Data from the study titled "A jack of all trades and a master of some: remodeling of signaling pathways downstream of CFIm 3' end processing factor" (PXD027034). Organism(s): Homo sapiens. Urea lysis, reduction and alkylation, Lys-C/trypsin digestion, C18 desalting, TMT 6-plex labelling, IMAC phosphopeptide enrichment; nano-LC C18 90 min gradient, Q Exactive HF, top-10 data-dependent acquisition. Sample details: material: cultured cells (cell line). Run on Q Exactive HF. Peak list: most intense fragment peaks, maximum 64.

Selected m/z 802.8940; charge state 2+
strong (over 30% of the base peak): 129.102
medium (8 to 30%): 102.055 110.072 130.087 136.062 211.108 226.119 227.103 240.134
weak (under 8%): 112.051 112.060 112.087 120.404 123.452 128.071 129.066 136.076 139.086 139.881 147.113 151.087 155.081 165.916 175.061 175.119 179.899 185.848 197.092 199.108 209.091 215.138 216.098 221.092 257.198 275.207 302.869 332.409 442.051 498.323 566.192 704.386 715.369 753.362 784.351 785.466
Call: not identified